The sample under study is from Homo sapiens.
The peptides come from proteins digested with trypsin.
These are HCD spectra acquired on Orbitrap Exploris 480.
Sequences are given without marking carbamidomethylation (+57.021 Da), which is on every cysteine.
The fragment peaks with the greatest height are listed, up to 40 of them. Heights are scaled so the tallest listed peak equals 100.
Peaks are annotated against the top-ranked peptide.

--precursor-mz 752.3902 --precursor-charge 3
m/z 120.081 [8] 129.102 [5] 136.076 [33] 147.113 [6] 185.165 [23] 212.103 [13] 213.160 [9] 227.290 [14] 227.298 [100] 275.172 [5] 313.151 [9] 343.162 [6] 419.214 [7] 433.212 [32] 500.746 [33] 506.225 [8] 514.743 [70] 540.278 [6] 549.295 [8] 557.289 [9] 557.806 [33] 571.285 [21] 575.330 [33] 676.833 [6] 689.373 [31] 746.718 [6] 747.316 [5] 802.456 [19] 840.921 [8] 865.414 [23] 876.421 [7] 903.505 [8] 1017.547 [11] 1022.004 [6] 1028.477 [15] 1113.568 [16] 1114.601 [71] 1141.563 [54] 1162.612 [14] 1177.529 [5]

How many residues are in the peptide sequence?
19 residues long.

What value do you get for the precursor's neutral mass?
It comes to 2254.149 Da, via (m/z − 1.00728) × 3.

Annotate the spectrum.
- 575.33: y5
- 689.37: y6
- 802.46: y7
- 903.51: y8
- 1017.55: y9
- 1114.60: y10
- 557.81: y10²⁺
- 1022.00: y17²⁺
- 213.16: b2
- 865.41: b7
- 433.21: b7²⁺
- 1028.48: b8
- 514.74: b8²⁺
- 1141.56: b9
- 571.29: b9²⁺
- 676.83: b11²⁺
- 840.92: b14²⁺
- 549.30: y10-NH3²⁺
- 506.23: b8-NH3²⁺
- 185.17: a2
- 1113.57: a9
- 746.72: precursor-NH3³⁺
- 212.10: PN internal
- 313.15: PNT internal
- 540.28: PNTLN internal
- 120.08: F immonium
- 136.08: Y immonium

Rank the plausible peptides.
VIEDRDHYIPNTLNPVFGR
Assignment confidence: 0.99

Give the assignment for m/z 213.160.
The ion at m/z 213.160 is b2, corresponding to the first 2 residues (VI), charge 1+.